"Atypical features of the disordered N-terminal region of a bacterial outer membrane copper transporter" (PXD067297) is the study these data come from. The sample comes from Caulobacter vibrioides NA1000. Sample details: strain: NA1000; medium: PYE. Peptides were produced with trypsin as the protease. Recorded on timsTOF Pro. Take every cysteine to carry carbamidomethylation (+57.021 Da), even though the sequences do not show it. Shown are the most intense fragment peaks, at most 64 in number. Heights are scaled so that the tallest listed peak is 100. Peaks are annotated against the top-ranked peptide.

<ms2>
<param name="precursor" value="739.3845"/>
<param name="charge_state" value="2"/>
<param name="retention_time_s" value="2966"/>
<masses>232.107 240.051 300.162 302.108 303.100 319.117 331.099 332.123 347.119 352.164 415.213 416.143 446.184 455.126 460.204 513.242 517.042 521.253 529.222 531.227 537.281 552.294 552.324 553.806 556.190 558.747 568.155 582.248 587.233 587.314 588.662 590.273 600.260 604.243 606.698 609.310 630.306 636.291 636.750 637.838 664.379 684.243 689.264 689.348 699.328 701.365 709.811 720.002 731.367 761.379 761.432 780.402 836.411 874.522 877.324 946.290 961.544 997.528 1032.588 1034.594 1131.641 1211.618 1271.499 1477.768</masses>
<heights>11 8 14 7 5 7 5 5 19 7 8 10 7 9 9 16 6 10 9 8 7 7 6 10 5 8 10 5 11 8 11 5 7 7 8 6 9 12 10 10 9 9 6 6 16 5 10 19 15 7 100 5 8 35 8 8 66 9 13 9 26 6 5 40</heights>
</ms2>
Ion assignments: 761.432: y7+; 961.544: y9+; 1477.768: parent+; 874.522: y8+; 1131.641: y11+; 347.119: b2+; 699.328: b6-H2O+; 1032.588: y10+; 637.838: y12-NH3++; 664.379: y6+; 319.117: a2+; 446.184: b3+; 604.243: b5+
Peptide matches:
* WCVASIPLGGYVR	50%
* WCVASLPLGGYVR	50%
These differ only by I and L, which have the same mass.